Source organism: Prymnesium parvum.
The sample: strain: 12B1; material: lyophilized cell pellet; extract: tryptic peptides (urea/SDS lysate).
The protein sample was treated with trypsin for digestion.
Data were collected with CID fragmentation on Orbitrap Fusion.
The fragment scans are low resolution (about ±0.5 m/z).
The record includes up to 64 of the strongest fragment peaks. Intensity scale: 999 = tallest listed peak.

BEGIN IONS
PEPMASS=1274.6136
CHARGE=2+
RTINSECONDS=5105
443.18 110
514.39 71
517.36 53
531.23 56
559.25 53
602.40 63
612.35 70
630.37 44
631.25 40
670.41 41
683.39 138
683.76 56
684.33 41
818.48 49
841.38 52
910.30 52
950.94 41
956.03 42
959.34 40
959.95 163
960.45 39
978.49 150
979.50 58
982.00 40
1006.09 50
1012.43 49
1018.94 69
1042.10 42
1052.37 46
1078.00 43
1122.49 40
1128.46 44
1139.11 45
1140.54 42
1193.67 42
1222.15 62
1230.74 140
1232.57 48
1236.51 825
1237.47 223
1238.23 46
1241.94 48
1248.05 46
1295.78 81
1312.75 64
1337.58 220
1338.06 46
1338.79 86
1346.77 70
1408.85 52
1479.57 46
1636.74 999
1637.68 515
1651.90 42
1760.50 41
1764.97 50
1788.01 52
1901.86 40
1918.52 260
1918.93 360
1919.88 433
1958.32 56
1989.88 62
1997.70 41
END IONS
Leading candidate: AIFGGLAPGKPMATPPSNYEGGEMR, probability 0.99
Modifications: none | Monoisotopic mass: 2547.2250 Da | Bonds covered: 7 of 24 | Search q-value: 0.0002
Annotated peaks:
b6 559.25
a7 602.40
b7-H2O 612.35
b7 630.37
y7 841.38
y18-H2O^2 950.94
y18^2 959.95
b12 1140.54
b13-H2O 1193.67
y11 1236.51
y11 13C 1237.47
b14-NH3 1295.78
b14 1312.75
y12 1337.58
y15 1636.74
y15 13C 1637.68
y18-NH3 1901.86
y18 1918.93
y18 13C 1919.88
y19 1989.88